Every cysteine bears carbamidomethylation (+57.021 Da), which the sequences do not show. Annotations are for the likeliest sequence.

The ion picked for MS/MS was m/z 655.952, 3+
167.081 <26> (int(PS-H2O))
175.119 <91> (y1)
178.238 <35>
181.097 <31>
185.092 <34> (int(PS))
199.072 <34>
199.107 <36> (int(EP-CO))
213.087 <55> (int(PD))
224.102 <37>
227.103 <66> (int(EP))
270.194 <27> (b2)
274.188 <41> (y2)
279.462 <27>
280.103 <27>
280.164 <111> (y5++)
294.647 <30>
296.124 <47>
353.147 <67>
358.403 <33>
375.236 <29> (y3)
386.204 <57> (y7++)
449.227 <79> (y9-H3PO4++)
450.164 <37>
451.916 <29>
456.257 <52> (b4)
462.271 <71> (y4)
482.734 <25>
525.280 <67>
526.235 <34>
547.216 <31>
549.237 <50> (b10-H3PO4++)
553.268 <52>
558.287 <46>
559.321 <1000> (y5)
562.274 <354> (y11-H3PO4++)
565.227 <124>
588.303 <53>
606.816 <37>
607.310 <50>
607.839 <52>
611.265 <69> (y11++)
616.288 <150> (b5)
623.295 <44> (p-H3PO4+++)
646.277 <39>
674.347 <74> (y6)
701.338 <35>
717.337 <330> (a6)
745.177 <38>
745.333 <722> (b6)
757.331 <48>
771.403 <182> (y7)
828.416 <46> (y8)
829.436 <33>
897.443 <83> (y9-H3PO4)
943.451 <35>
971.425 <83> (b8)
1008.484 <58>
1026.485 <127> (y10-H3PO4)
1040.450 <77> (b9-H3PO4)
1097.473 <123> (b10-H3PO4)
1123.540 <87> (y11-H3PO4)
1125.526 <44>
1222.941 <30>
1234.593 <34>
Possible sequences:
1) LRDACEPES(ph)GPDPSTVR, very high, 99%
Chemical formula: C76H125N24O33PS
Matched intensity: 76%
Bond coverage: 13 of 16
From protein: Protein bassoon (Bsn, O88737)
Observed mass: 1964.834 Da

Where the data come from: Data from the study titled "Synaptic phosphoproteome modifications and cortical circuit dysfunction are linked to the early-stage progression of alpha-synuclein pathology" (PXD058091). Organism of origin: Mus musculus. Conditions of this sample: strain: C57; material: sensorimotor cortex homogenate; treatment: alpha-synuclein preformed fibrils; time: 3 months post-injection; extract: phosphopeptide enrichment (PolyMAC). The enzyme used for digestion was trypsin. Mass spectrometer Orbitrap Fusion Lumos, fragmentation HCD.